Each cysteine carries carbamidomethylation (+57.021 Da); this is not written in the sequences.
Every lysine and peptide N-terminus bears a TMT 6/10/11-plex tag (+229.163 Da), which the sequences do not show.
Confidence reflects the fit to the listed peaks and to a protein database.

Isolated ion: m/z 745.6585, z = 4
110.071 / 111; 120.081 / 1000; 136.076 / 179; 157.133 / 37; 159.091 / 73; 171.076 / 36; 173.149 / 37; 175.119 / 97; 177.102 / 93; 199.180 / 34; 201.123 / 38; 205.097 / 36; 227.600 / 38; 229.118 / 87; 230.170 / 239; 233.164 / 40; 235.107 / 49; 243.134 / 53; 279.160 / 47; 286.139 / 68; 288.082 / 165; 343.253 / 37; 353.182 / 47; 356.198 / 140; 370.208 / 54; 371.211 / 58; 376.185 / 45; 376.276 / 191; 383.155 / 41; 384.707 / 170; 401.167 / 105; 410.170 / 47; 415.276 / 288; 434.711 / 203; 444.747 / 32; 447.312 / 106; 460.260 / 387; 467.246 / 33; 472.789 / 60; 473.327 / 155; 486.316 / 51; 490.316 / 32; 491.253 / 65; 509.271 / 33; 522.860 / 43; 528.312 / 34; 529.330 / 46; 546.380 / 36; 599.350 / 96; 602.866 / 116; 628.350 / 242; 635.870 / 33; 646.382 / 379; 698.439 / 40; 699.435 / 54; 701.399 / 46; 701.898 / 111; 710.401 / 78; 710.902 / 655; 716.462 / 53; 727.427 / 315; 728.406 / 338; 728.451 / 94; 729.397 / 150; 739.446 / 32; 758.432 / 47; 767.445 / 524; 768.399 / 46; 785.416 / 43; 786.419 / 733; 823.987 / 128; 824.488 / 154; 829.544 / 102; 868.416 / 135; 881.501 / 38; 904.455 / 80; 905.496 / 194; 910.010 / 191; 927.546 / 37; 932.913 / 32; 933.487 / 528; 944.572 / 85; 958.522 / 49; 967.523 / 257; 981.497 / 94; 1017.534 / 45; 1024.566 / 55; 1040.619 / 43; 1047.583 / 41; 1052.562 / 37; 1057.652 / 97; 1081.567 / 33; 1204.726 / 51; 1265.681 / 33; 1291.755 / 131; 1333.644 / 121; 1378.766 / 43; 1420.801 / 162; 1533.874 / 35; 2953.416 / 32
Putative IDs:
- TEPATGFIDGDLIESFLDISRPK, very strong
Modified residues: only the fixed ones
Chemical formula: C129[13C]8H217N29[15N]2O42
Calculated mass: 2978.6006 Da
Backbone bonds with an ion: 19 of 22
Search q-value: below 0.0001
Order not fixed by the main ion series: T1-E2, P3-A4, S20-R21
What each peak is: {"120.08": "immonium F", "177.10": "GF-CO internal", "201.12": "IS internal", "205.10": "GF internal", "229.12": "ID internal", "230.17": "intact tag", "235.11": "SF internal", "243.13": "IE internal", "286.14": "IDG internal", "288.08": "DGD internal", "376.19": "FID internal", "376.28": "y1", "401.17": "IDGD internal", "415.28": "y5(2+)", "460.26": "b2", "472.79": "y6(2+)", "473.33": "y2", "529.33": "y7(2+)", "602.87": "y8(2+)", "628.35": "b4", "646.38": "y9(2+)", "699.44": "y4-NH3", "701.40": "a5", "701.90": "y10-H2O(2+)", "710.90": "y10(2+)", "716.46": "y4", "729.40": "b5", "758.43": "y11-H2O(2+)", "767.45": "y11(2+)", "786.42": "b6", "823.99": "y12(2+)", "824.49": "y12(2+)+i", "829.54": "y5", "881.50": "y13(2+)", "905.50": "a7", "910.01": "y14(2+)", "927.55": "y6-NH3", "933.49": "b7", "944.57": "y6", "958.52": "y15-H2O(2+)", "967.52": "y15(2+)", "1057.65": "y7", "1204.73": "y8", "1291.76": "y9", "1333.64": "b11", "1420.80": "y10", "1533.87": "y11"}

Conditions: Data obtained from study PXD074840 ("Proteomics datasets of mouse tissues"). The sample is from Mus musculus. Sample details: strain: C57BL/6N; sex: male and female mixed in TMT set. Digestion protease: trypsin. How were the spectra acquired? On Orbitrap Exploris 240, using HCD.